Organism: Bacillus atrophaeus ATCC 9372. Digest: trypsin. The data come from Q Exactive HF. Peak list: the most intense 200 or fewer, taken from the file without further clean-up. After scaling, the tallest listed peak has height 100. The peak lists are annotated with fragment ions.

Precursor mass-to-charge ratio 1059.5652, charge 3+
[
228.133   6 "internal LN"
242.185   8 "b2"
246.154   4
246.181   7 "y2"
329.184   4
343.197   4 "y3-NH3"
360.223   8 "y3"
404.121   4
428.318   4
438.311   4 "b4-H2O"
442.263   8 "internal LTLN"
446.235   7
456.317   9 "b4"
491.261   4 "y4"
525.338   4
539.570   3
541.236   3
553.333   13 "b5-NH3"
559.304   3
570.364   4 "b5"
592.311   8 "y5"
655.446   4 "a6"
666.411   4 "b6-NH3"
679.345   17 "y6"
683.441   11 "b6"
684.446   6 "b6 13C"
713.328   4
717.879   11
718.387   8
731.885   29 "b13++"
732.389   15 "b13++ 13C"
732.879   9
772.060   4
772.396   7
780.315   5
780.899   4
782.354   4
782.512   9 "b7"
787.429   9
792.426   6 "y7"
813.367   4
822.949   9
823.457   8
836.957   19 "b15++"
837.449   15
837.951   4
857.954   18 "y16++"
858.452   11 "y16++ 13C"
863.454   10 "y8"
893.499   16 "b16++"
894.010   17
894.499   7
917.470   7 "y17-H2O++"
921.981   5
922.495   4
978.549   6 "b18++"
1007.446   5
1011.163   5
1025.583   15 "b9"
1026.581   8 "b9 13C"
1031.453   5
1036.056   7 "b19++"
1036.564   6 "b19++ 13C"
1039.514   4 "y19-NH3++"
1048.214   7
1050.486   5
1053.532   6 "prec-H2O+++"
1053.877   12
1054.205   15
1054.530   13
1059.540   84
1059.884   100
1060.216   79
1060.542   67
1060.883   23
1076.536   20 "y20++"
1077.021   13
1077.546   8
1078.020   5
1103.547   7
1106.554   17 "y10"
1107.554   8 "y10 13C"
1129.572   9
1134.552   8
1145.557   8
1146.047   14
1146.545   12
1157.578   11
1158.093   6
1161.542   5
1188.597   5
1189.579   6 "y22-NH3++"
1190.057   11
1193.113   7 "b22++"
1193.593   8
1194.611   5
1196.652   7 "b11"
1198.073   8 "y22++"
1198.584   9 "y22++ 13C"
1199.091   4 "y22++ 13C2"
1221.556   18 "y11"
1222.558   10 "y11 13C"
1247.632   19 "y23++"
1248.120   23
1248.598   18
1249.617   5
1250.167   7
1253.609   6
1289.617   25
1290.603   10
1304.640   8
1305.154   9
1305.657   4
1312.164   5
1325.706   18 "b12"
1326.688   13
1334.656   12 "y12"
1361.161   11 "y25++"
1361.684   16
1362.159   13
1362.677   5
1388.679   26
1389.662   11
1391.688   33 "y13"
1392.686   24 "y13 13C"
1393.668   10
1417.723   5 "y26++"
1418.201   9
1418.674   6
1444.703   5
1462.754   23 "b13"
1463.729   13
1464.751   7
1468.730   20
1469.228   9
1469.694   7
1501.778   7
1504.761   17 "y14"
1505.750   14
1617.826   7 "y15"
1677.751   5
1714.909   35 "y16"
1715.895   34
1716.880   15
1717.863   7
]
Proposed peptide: KLTLNIVQDGNEHPIIGLDNEALSTMNVK, probability 90%
PTMs: none
Molecular formula: C137H230N38O46S
Calculated mass: 3175.6547 Da
Precursor error: +6.0 ppm
Share of listed intensity explained: 37%
Bonds covered: 23 of 28
Taxon: Bacillus atrophaeus
Precursor neutral mass: 3175.674 Da
Order not fixed by the main ion series: K1-L2, Q8-D9, G10-N11, N20-E21, V28-K29